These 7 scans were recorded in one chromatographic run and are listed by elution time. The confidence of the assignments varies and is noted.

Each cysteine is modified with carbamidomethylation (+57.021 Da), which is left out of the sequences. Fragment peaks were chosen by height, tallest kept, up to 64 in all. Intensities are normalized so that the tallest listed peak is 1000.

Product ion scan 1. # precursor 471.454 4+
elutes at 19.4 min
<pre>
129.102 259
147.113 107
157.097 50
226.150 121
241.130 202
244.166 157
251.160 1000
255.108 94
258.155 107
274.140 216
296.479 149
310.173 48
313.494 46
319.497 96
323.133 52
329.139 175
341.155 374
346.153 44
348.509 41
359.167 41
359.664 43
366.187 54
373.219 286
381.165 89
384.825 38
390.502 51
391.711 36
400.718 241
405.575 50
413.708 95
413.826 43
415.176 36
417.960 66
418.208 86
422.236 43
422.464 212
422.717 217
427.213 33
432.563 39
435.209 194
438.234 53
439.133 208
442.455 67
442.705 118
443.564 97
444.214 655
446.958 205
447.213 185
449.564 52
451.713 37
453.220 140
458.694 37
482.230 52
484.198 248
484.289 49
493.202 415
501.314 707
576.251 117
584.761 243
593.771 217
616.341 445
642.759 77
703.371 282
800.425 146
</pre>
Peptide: DRS[Phospho]PHRSS[Phospho]PSDTRPK, probability 0.90 / DRS[Phospho]PHRS[Phospho]SPSDTRPK, probability 0.10
Too few site-determining ions to place the modification firmly.
Mods: phosphorylation on S3 and phosphorylation on S8
Matched intensity: 52%
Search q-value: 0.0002
Organism: Homo sapiens
Peak identities (best match):
<pre>
129.102 259 "y1-H2O"
147.113 107 "y1"
157.097 50 "unknown"
226.150 121 "unknown"
241.130 202 "unknown"
244.166 157 "y2"
251.160 1000 "y4^2"
255.108 94 "b2-NH3"
258.155 107 "int. TR"
274.140 216 "unknown"
296.479 149 "unknown"
310.173 48 "unknown"
313.494 46 "unknown"
319.497 96 "unknown"
323.133 52 "unknown"
329.139 175 "unknown"
341.155 374 "b3-H3PO4"
346.153 44 "unknown"
348.509 41 "unknown"
359.167 41 "unknown"
359.664 43 "unknown"
366.187 54 "b6-H3PO4^2"
373.219 286 "unknown"
381.165 89 "unknown"
384.825 38 "unknown"
390.502 51 "unknown"
391.711 36 "y7-H2O^2"
400.718 241 "y7^2"
405.575 50 "unknown"
413.708 95 "unknown"
413.826 43 "unknown"
415.176 36 "b6^2"
417.960 66 "unknown"
418.208 86 "unknown"
422.236 43 "unknown"
422.464 212 "unknown"
422.717 217 "unknown"
427.213 33 "unknown"
432.563 39 "unknown"
435.209 194 "unknown"
438.234 53 "unknown"
439.133 208 "b3"
442.455 67 "unknown"
442.705 118 "unknown"
443.564 97 "unknown"
444.214 655 "unknown"
446.958 205 "precursor-H3PO4^4"
447.213 185 "precursor-H3PO4^4 iso1"
449.564 52 "unknown"
451.713 37 "unknown"
453.220 140 "unknown"
458.694 37 "b7^2"
482.230 52 "y12^3"
484.198 248 "unknown"
484.289 49 "y4-NH3"
493.202 415 "b8-H3PO4^2"
501.314 707 "y4"
576.251 117 "unknown"
584.761 243 "unknown"
593.771 217 "unknown"
616.341 445 "y5"
642.759 77 "b11-H3PO4^2"
703.371 282 "y6"
800.425 146 "y7"
</pre>

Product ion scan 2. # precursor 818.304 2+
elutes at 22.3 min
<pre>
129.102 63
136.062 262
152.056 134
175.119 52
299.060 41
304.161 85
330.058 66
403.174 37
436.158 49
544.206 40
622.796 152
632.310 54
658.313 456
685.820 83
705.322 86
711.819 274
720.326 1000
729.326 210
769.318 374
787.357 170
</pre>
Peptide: S[Phospho]GS[Phospho]GGGSAKEPQEER, probability 0.80 / S[Phospho]GSGGGS[Phospho]AKEPQEER, probability 0.10
Too few site-determining ions to place the modification firmly.
Organism: Homo sapiens
Peak identities (best match):
<pre>
129.102 63 "unknown"
136.062 262 "unknown"
152.056 134 "unknown"
175.119 52 "y1"
299.060 41 "unknown"
304.161 85 "y2"
330.058 66 "unknown"
403.174 37 "unknown"
436.158 49 "unknown"
544.206 40 "unknown"
622.796 152 "y12^2"
632.310 54 "unknown"
658.313 456 "y5"
685.820 83 "y14-H3PO4^2"
705.322 86 "unknown"
711.819 274 "unknown"
720.326 1000 "unknown"
729.326 210 "unknown"
769.318 374 "precursor-H3PO4^2"
787.357 170 "y6"
</pre>

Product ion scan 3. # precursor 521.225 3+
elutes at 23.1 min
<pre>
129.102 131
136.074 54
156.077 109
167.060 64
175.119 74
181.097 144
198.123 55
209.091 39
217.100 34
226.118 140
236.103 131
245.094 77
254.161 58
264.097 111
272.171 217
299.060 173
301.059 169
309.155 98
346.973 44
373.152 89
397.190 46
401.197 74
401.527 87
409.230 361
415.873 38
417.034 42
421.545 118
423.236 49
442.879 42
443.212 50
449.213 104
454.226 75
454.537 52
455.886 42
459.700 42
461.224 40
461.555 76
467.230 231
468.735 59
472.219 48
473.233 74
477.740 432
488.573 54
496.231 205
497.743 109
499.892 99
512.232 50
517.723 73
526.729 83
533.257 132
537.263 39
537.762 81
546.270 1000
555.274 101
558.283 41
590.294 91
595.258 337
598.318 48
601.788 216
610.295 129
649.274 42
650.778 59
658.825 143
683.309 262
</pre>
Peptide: M[Oxidation]PQPSSGRES[Phospho]PRH, probability 0.98
Mods: oxidation on M1 and phosphorylation on S10
Matched intensity: 38%
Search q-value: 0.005
Organism: Homo sapiens
Peak identities:
<pre>
129.102 131 "unknown"
136.074 54 "unknown"
156.077 109 "y1"
167.060 64 "unknown"
175.119 74 "unknown"
181.097 144 "b2-CH4SO"
198.123 55 "unknown"
209.091 39 "unknown"
217.100 34 "a2"
226.118 140 "unknown"
236.103 131 "unknown"
245.094 77 "b2"
254.161 58 "unknown"
264.097 111 "unknown"
272.171 217 "unknown"
299.060 173 "unknown"
301.059 169 "unknown"
309.155 98 "b3-CH4SO"
346.973 44 "unknown"
373.152 89 "b3"
397.190 46 "unknown"
401.197 74 "unknown"
401.527 87 "unknown"
409.230 361 "y3"
415.873 38 "unknown"
417.034 42 "unknown"
421.545 118 "unknown"
423.236 49 "unknown"
442.879 42 "unknown"
443.212 50 "unknown"
449.213 104 "unknown"
454.226 75 "y8-H3PO4^2"
454.537 52 "unknown"
455.886 42 "unknown"
459.700 42 "y7^2"
461.224 40 "unknown"
461.555 76 "unknown"
467.230 231 "unknown"
468.735 59 "unknown"
472.219 48 "unknown"
473.233 74 "unknown"
477.740 432 "unknown"
488.573 54 "unknown"
496.231 205 "unknown"
497.743 109 "y9-H3PO4^2"
499.892 99 "precursor-CH4SO^3"
512.232 50 "unknown"
517.723 73 "unknown"
526.729 83 "unknown"
533.257 132 "unknown"
537.263 39 "unknown"
537.762 81 "unknown"
546.270 1000 "y10-H3PO4^2"
555.274 101 "unknown"
558.283 41 "unknown"
590.294 91 "unknown"
595.258 337 "y10^2"
598.318 48 "unknown"
601.788 216 "unknown"
610.295 129 "y11-H3PO4^2"
649.274 42 "unknown"
650.778 59 "y11-NH3^2"
658.825 143 "y12-H3PO4^2"
683.309 262 "unknown"
</pre>

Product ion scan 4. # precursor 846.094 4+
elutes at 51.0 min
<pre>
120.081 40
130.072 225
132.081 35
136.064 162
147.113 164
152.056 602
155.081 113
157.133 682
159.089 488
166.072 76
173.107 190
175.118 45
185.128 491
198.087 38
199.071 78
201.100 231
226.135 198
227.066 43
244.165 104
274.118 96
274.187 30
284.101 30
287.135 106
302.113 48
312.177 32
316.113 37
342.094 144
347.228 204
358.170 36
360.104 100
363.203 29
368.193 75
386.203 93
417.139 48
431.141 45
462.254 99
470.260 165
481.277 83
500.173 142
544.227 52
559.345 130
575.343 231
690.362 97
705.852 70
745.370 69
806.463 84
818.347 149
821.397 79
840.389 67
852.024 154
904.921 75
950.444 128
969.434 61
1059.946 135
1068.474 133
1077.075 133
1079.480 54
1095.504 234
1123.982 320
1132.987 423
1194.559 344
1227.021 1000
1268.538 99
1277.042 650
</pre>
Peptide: LAEDDWTGMES[Phospho]EEENKKDDEEMDIDTVK, probability 0.99
Mods: phosphorylation on S11
Matched intensity: 48%
Organism: Homo sapiens
Peak identities:
<pre>
120.081 40 "unknown"
130.072 225 "unknown"
132.081 35 "unknown"
136.064 162 "unknown"
147.113 164 "y1"
152.056 602 "unknown"
155.081 113 "unknown"
157.133 682 "a2"
159.089 488 "imm(W)"
166.072 76 "unknown"
173.107 190 "unknown"
175.118 45 "unknown"
185.128 491 "b2"
198.087 38 "unknown"
199.071 78 "unknown"
201.100 231 "unknown"
226.135 198 "unknown"
227.066 43 "unknown"
244.165 104 "unknown"
274.118 96 "int. DW-CO"
274.187 30 "unknown"
284.101 30 "unknown"
287.135 106 "unknown"
302.113 48 "int. DW"
312.177 32 "unknown"
316.113 37 "int. AED"
342.094 144 "int. EDD-H2O"
347.228 204 "y3"
358.170 36 "unknown"
360.104 100 "int. EDD"
363.203 29 "unknown"
368.193 75 "unknown"
386.203 93 "unknown"
417.139 48 "int. DDW"
431.141 45 "int. AEDD"
462.254 99 "y4"
470.260 165 "unknown"
481.277 83 "unknown"
500.173 142 "unknown"
544.227 52 "b5"
559.345 130 "unknown"
575.343 231 "y5"
690.362 97 "y6"
705.852 70 "unknown"
745.370 69 "unknown"
806.463 84 "unknown"
818.347 149 "unknown"
821.397 79 "y7"
840.389 67 "y14^2"
852.024 154 "unknown"
904.921 75 "y15^2"
950.444 128 "y8"
969.434 61 "y16^2"
1059.946 135 "unknown"
1068.474 133 "y18-H3PO4^2"
1077.075 133 "unknown"
1079.480 54 "y9"
1095.504 234 "unknown"
1123.982 320 "unknown"
1132.987 423 "y19-H3PO4^2"
1194.559 344 "unknown"
1227.021 1000 "y21-H3PO4^2"
1268.538 99 "unknown"
1277.042 650 "unknown"
</pre>

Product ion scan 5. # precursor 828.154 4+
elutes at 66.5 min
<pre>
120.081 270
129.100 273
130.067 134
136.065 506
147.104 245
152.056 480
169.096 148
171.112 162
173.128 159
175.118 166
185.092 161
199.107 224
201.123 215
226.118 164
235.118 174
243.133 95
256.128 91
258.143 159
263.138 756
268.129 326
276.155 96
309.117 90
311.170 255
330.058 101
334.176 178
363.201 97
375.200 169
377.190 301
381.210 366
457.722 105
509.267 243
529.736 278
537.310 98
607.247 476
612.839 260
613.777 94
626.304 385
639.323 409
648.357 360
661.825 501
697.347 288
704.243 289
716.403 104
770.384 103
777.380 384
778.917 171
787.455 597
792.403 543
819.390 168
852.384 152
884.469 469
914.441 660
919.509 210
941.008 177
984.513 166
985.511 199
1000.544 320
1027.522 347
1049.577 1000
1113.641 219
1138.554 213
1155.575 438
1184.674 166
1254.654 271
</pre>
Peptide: EQS[Phospho]PSQHGKDPASLLASELVQLHMQLEEK, probability 0.70 / EQSPS[Phospho]QHGKDPASLLASELVQLHMQLEEK, probability 0.20
Too few site-determining ions to place the modification firmly.
Organism: Homo sapiens
Peak identities (best match):
<pre>
120.081 270 "unknown"
129.100 273 "y1-H2O"
130.067 134 "y2-NH3^2"
136.065 506 "unknown"
147.104 245 "unknown"
152.056 480 "unknown"
169.096 148 "unknown"
171.112 162 "unknown"
173.128 159 "unknown"
175.118 166 "unknown"
185.092 161 "unknown"
199.107 224 "unknown"
201.123 215 "unknown"
226.118 164 "unknown"
235.118 174 "unknown"
243.133 95 "unknown"
256.128 91 "int. PAS"
258.143 159 "y2-H2O"
263.138 756 "unknown"
268.129 326 "unknown"
276.155 96 "y2"
309.117 90 "unknown"
311.170 255 "unknown"
330.058 101 "unknown"
334.176 178 "unknown"
363.201 97 "unknown"
375.200 169 "unknown"
377.190 301 "unknown"
381.210 366 "unknown"
457.722 105 "y7^2"
509.267 243 "unknown"
529.736 278 "unknown"
537.310 98 "unknown"
607.247 476 "unknown"
612.839 260 "unknown"
613.777 94 "unknown"
626.304 385 "unknown"
639.323 409 "unknown"
648.357 360 "unknown"
661.825 501 "unknown"
697.347 288 "unknown"
704.243 289 "unknown"
716.403 104 "unknown"
770.384 103 "unknown"
777.380 384 "y6"
778.917 171 "unknown"
787.455 597 "unknown"
792.403 543 "y13^2"
819.390 168 "unknown"
852.384 152 "unknown"
884.469 469 "y15^2"
914.441 660 "y7"
919.509 210 "unknown"
941.008 177 "y16^2"
984.513 166 "y17^2"
985.511 199 "unknown"
1000.544 320 "unknown"
1027.522 347 "y8"
1049.577 1000 "unknown"
1113.641 219 "unknown"
1138.554 213 "y9-NH3"
1155.575 438 "y9"
1184.674 166 "unknown"
1254.654 271 "y10"
</pre>

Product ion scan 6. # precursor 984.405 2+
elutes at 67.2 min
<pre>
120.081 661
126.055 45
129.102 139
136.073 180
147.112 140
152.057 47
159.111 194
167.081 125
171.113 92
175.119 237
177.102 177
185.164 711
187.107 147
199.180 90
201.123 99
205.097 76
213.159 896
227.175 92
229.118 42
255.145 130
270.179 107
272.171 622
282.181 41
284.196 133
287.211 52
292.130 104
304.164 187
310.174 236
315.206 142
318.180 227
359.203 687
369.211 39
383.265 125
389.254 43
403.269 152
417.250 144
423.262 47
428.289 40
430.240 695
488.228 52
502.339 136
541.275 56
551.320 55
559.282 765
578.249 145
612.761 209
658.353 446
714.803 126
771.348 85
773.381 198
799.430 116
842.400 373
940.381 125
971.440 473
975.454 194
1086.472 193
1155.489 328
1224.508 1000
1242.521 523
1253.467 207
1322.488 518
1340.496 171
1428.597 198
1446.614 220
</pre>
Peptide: VLLGFSS[Phospho]DES[Phospho]DVEASPR, probability 0.85 / VLLGFS[Phospho]SDES[Phospho]DVEASPR, probability 0.15
Too few site-determining ions to place the modification firmly.
Mods: phosphorylation on S7 and phosphorylation on S10
Matched intensity: 59%
Organism: Homo sapiens
Peak identities (best match):
<pre>
120.081 661 "imm(F)"
126.055 45 "unknown"
129.102 139 "unknown"
136.073 180 "unknown"
147.112 140 "unknown"
152.057 47 "unknown"
159.111 194 "unknown"
167.081 125 "unknown"
171.113 92 "int. LG"
175.119 237 "y1"
177.102 177 "int. GF-CO"
185.164 711 "a2"
187.107 147 "unknown"
199.180 90 "int. LL-CO"
201.123 99 "int. VE-CO"
205.097 76 "int. GF"
213.159 896 "b2"
227.175 92 "int. LL"
229.118 42 "int. VE"
255.145 130 "y2-NH3"
270.179 107 "unknown"
272.171 622 "y2"
282.181 41 "unknown"
284.196 133 "int. LLG"
287.211 52 "unknown"
292.130 104 "int. GFS"
304.164 187 "unknown"
310.174 236 "unknown"
315.206 142 "unknown"
318.180 227 "int. LGF"
359.203 687 "y3"
369.211 39 "unknown"
383.265 125 "b4"
389.254 43 "unknown"
403.269 152 "unknown"
417.250 144 "unknown"
423.262 47 "unknown"
428.289 40 "unknown"
430.240 695 "y4"
488.228 52 "unknown"
502.339 136 "unknown"
541.275 56 "y5-H2O"
551.320 55 "unknown"
559.282 765 "y5"
578.249 145 "unknown"
612.761 209 "unknown"
658.353 446 "y6"
714.803 126 "unknown"
771.348 85 "unknown"
773.381 198 "y7"
799.430 116 "unknown"
842.400 373 "y8-H3PO4"
940.381 125 "y8"
971.440 473 "y9-H3PO4"
975.454 194 "unknown"
1086.472 193 "y10-H3PO4"
1155.489 328 "unknown"
1224.508 1000 "unknown"
1242.521 523 "unknown"
1253.467 207 "y11-H3PO4"
1322.488 518 "unknown"
1340.496 171 "y12-H3PO4"
1428.597 198 "unknown"
1446.614 220 "unknown"
</pre>

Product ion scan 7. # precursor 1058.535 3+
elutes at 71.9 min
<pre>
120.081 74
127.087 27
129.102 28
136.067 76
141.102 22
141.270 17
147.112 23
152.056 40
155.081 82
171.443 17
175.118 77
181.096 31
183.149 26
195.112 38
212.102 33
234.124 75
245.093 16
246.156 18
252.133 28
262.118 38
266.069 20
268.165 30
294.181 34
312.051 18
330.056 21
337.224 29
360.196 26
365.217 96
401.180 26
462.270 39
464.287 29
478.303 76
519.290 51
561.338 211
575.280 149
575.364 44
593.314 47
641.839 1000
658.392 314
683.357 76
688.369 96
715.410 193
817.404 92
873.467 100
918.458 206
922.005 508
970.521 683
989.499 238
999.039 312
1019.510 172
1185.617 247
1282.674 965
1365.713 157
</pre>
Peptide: NFSGTASTSLLGPPPGLLT[Phospho]PPVATELSQNAR, probability 0.99
Mods: phosphorylation on T19
Matched intensity: 82%
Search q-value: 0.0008
Organism: Homo sapiens
Peak identities:
<pre>
120.081 74 "imm(F)"
127.087 27 "int. GP-CO"
129.102 28 "unknown"
136.067 76 "unknown"
141.102 22 "unknown"
141.270 17 "unknown"
147.112 23 "unknown"
152.056 40 "unknown"
155.081 82 "int. GP"
171.443 17 "unknown"
175.118 77 "y1"
181.096 31 "unknown"
183.149 26 "unknown"
195.112 38 "int. PP"
212.102 33 "unknown"
234.124 75 "a2"
245.093 16 "b2-NH3"
246.156 18 "y2"
252.133 28 "int. GPP"
262.118 38 "b2"
266.069 20 "unknown"
268.165 30 "int. LGP"
294.181 34 "int. PPV"
312.051 18 "unknown"
330.056 21 "unknown"
337.224 29 "unknown"
360.196 26 "y3"
365.217 96 "int. LGPP"
401.180 26 "unknown"
462.270 39 "int. PPPGL"
464.287 29 "unknown"
478.303 76 "int. PPGLL"
519.290 51 "unknown"
561.338 211 "unknown"
575.280 149 "y5"
575.364 44 "unknown"
593.314 47 "y11^2"
641.839 1000 "y12^2"
658.392 314 "unknown"
683.357 76 "y13-H3PO4^2"
688.369 96 "y6"
715.410 193 "unknown"
817.404 92 "y7"
873.467 100 "y17-H3PO4^2"
918.458 206 "y8"
922.005 508 "y18-H3PO4^2"
970.521 683 "y19-H3PO4^2"
989.499 238 "y9"
999.039 312 "y20-H3PO4^2"
1019.510 172 "y19^2"
1185.617 247 "y11"
1282.674 965 "y12"
1365.713 157 "y13-H3PO4"
</pre>

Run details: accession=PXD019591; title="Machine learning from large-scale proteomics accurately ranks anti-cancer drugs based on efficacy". Material from Homo sapiens was analysed. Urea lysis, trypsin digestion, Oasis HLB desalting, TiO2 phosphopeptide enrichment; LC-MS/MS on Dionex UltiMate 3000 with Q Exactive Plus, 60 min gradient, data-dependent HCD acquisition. The peptides come from proteins digested with trypsin. Instrument: Q Exactive Plus.